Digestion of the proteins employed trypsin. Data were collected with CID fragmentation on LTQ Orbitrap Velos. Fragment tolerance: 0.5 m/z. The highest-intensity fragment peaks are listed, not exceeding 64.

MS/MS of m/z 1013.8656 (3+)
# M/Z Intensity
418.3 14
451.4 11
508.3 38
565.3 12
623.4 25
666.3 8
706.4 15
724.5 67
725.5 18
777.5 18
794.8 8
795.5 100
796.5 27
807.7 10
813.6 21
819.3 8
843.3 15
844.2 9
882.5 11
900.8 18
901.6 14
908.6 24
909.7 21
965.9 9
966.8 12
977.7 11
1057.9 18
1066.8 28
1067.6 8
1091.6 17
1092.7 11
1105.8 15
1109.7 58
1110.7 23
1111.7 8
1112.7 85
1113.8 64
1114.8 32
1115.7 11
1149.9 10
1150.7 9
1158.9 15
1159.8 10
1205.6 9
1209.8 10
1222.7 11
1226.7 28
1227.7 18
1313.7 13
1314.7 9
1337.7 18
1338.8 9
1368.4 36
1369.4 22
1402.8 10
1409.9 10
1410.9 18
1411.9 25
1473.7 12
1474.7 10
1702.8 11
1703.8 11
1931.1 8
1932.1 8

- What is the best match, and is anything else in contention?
  [+304.2054]-LFTFSLVNSC[+57.0215]GTADINSLATDGK[+304.2054]
Confidence in the match: 99%
Runners-up: none

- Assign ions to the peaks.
  451.4  y1
508.3  y2
623.4  y3
724.5  y4
795.5  y5
908.6  y6
1109.7  y8
1222.7  y9
1337.7  y10
418.3  b1
565.3  b2
666.3  b3
813.6  b4
1112.7  b7
1226.7  b8
1313.7  b9
1473.7  b10
1931.1  b15
1066.8  b17^2
1158.9  b19^2
706.4  y4-H2O
777.5  y5-H2O
977.7  y7-H2O
1091.6  y8-H2O
882.5  b5-H2O
725.5  y4 M+1
796.5  y5 M+1
1110.7  y8 M+1
1113.8  b7 M+1
1227.7  b8 M+1
1314.7  b9 M+1
1338.8  y10 M+1
1474.7  b10 M+1
1932.1  b15 M+1

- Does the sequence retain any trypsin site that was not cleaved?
  None.

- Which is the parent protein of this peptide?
  Ubiquitin carboxyl-terminal hydrolase 4 (Usp4, B2GUZ1, Rattus norvegicus), residues 704 to 726; the same sequence is also encoded elsewhere (other genes: 1).